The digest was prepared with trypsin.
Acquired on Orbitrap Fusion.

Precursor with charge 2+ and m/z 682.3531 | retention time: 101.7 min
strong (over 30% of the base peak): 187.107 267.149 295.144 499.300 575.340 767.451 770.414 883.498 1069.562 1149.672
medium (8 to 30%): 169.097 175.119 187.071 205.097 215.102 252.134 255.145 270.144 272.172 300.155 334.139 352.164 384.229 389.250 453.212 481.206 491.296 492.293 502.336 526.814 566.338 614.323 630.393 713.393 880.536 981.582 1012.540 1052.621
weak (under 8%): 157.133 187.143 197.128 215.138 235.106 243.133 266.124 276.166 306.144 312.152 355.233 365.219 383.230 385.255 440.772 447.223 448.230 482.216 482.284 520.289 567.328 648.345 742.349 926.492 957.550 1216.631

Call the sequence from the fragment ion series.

Precursor neutral mass is 1362.692 Da (m/z 682.3531, charge state 2+).

Take water plus a proton (19.018) as the start and read the y series from the C-terminus:
y1 175.119: +156.101 = R
y2 272.172: +97.053 = P
y3 385.255: +113.083 = L/I
y4 499.300: +114.045 = N
y5 614.323: +115.023 = D
y6 713.393: +99.070 = V
y7 770.414: +57.021 = G
y8 883.498: +113.084 = L/I
y9 1012.540: +129.042 = E
y10 1069.562: +57.022 = G
y11 1216.631: +147.069 = F
From the final y ion to the whole peptide (MH+): 147.07 = F

Stepping through the b ions from the N-terminus, beginning from a proton (1.007):
b2 295.144: +294.137 = a mass that would fit F + F
b3 352.164: +57.020 = G
b4 481.206: +129.042 = E

The match is FFGEIGVDNLPR (calculated mass 1362.693 Da). Note that the steps do not separate L from I.

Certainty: 0.99
Interpreted peaks: 175.119 = y1; 272.172 = y2; 385.255 = y3; 499.300 = y4; 614.323 = y5; 713.393 = y6; 770.414 = y7; 883.498 = y8; 1012.540 = y9; 1069.562 = y10; 1216.631 = y11; 295.144 = b2; 352.164 = b3; 481.206 = b4; 255.145 = y2-NH3; 267.149 = a2; 453.212 = a4; 187.071 = GE internal; 187.107 = VD-CO internal; 205.097 = FG internal; 215.102 = VD internal; 215.138 = EI-CO internal; 243.133 = EI internal; 300.155 = GEI internal; 334.139 = FGE internal; 447.223 = FGEI internal